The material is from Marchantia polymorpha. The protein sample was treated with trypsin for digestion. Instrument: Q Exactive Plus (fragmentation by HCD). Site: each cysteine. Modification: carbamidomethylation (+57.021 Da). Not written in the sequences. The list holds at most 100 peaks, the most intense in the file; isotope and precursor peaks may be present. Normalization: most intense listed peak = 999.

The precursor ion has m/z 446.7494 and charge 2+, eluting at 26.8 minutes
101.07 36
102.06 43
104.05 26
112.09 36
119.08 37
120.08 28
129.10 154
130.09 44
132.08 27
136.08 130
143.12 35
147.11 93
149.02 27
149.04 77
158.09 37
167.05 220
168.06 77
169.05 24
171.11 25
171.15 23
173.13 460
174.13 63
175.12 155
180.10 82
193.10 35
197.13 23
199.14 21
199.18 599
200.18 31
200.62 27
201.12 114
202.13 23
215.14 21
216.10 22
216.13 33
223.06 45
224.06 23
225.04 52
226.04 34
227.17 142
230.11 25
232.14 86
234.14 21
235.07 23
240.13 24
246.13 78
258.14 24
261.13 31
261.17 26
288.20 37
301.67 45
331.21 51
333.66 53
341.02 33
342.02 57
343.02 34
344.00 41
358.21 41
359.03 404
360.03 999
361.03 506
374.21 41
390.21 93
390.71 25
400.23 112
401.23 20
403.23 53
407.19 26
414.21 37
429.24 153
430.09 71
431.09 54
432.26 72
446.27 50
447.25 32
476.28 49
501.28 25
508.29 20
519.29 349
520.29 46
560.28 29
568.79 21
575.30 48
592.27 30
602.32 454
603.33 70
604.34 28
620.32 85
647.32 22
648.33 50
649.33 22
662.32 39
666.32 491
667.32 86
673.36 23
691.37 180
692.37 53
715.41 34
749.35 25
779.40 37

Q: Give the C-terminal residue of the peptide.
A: The residue is arginine (R).

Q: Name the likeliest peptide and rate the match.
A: LIM[Oxidation]STVGR
Match confidence: 99%

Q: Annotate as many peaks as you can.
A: imm M 104.05; imm R-NH3 112.09; y1-NH3 158.09; y1 175.12; a2 199.18; a2 M+1 200.18; b2 227.17; y2 232.14; internal TVG-H2O 240.13; internal TVG 258.14; y6-CH4SO++ 301.67; y3 331.21; y6++ 333.66; y7-CH4SO++ 358.21; b3 374.21; y7++ 390.21; y7++ M+1 390.71; y5-H2O 501.28; y5 519.29; y5 M+1 520.29; y6-CH4SO 602.32; y6-CH4SO M+1 603.33; y6 666.32; y6 M+1 667.32; y7 779.40

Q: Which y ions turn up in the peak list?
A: y1, y2, y3, y5, y6 and y7.